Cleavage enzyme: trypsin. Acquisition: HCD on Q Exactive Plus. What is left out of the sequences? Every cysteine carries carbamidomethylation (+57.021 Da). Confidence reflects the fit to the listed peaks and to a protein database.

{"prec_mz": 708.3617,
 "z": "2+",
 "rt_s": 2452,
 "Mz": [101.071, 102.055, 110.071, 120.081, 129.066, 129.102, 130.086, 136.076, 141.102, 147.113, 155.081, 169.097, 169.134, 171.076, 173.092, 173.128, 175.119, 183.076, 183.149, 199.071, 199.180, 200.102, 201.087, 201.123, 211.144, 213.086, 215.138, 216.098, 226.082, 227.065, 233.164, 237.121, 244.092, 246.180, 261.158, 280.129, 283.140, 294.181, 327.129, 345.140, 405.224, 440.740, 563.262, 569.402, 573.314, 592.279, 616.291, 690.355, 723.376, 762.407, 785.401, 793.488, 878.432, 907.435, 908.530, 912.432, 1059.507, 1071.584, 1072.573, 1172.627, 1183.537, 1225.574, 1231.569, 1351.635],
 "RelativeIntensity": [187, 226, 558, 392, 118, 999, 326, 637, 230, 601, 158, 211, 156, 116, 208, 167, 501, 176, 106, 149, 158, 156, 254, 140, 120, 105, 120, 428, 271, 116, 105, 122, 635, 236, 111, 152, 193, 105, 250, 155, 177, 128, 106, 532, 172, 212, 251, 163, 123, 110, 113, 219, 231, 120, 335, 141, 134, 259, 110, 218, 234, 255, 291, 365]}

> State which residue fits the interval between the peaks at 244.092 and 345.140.
The distance between the peaks is 101.048, which fits the residue mass of threonine (T), 101.048.

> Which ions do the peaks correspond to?
147.113 y1, 246.180 y2, 569.402 y5, 793.488 y7, 1071.584 y9, 1172.627 y10, 244.092 b2, 345.140 b3, 129.102 y1-H2O, 130.086 y1-NH3, 226.082 b2-H2O, 227.065 b2-NH3, 327.129 b3-H2O, 216.098 a2, 102.055 E immonium, 110.071 H immonium, 136.076 Y immonium

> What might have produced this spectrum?
NETYN[Deamidated]SHPLLVK, probability 0.99

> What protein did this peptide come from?
THO complex subunit 2 (THOC2, Q8NI27), residues 529 to 540.

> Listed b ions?
b2 and b3.

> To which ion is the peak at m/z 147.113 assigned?
The signal at m/z 147.113 corresponds to y1, namely the last residue (K), charge 1+.

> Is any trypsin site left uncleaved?
It has none.